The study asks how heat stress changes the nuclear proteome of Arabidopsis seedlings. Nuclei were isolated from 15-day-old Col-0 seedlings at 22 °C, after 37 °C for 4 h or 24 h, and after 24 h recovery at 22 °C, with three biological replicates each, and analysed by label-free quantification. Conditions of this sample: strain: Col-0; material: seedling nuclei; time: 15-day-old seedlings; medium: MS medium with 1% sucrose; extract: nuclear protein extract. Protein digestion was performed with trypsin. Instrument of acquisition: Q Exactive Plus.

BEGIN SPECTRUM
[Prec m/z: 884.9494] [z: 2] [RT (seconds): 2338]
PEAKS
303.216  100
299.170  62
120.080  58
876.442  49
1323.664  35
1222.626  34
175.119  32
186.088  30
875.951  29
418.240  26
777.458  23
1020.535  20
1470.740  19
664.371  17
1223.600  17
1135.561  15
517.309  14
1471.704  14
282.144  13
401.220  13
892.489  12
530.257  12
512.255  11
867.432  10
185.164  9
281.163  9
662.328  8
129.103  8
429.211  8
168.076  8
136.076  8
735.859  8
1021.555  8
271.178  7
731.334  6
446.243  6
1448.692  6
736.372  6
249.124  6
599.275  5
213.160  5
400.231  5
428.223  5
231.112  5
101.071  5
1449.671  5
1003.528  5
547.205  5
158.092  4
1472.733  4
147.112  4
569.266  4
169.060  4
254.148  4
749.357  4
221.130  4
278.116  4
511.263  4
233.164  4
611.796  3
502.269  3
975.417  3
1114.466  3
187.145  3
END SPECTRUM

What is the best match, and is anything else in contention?
QGLFTSDQDLFVDKR
Confidence in the match: secure

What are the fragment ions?
175.119 [y1+]; 303.216 [y2+]; 418.240 [y3+]; 517.309 [y4+]; 664.371 [y5+]; 777.458 [y6+]; 892.489 [y7+]; 1020.535 [y8+]; 1135.561 [y9+]; 1222.626 [y10+]; 611.796 [y10++]; 1323.664 [y11+]; 662.328 [y11++]; 1470.740 [y12+]; 735.859 [y12++]; 186.088 [b2+]; 299.170 [b3+]; 446.243 [b4+]; 749.357 [b7+]; 400.231 [y3-H2O+]; 401.220 [y3-NH3+]; 1003.528 [y8-NH3+]; 502.269 [y8-NH3++]; 168.076 [b2-H2O+]; 169.060 [b2-NH3+]; 281.163 [b3-H2O+]; 282.144 [b3-NH3+]; 428.223 [b4-H2O+]; 429.211 [b4-NH3+]; 530.257 [b5-NH3+]; 731.334 [b7-H2O+]; 975.417 [b9-NH3+]; 1448.692 [b13-H2O+]; 1449.671 [b13-NH3+]; 101.071 [a1+]; 158.092 [a2+]; 271.178 [a3+]; 875.951 [p-H2O++]; 876.442 [p-NH3++]; 221.130 [int(FT-CO)]; 231.112 [int(FT-H2O)]; 249.124 [int(FT)]; 120.080 [F immonium]